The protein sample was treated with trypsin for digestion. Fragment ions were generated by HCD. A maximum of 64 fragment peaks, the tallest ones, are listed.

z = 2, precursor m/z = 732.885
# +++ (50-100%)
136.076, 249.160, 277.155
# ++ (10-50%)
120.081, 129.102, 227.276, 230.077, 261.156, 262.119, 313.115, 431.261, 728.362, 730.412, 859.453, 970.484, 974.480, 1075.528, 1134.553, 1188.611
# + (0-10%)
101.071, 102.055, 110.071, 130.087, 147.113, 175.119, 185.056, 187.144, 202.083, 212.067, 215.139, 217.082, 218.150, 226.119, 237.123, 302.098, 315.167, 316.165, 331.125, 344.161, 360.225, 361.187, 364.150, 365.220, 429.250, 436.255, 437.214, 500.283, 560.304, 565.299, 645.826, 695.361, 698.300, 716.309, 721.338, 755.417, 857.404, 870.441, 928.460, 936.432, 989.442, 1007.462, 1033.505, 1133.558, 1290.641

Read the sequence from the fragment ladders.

The precursor, m/z 732.885 with charge state 2+, has neutral mass 1463.755 Da.

Starting from water plus a proton (19.018), the y series reads from the C-terminus:
y1 147.113: +128.095 = K
y2 261.156: +114.043 = N
y3 360.225: +99.069 = V
y4 431.261: +71.036 = A
y5 560.304: +129.043 = E
y7 730.412: +170.108 = perhaps A + V, or G + L/I (order unknown)
y8 859.453: +129.041 = E
y9 974.480: +115.027 = D
y10 1075.528: +101.048 = T
y11 1188.611: +113.083 = L/I
Whole peptide (MH+) minus the last y ion: 276.15 = perhaps L/I + Y (order unknown)

Putting the steps together: {276.15}LTDE{170.108}EAVNK. This is not a full sequence. I and L are not distinguished.

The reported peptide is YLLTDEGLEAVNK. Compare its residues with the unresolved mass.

YL weighs 276.147, for the gap of 276.15.
GL weighs 170.106, for the gap of 170.108.
The whole peptide comes to 1463.751 Da, against 1463.755 measured.

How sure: almost certain
Marked peaks:
immonium E 102.055
y1-H2O 129.102
y1-NH3 130.087
immonium Y 136.076
y1 147.113
int LT-CO 187.144
int LT 215.139
int TD 217.082
a2 249.160
y2 261.156
b2 277.155
int DEG 302.098
y3 360.225
y4 431.261
y5 560.304
y7 730.412
y8 859.453
y9 974.480
y10 1075.528
y11 1188.611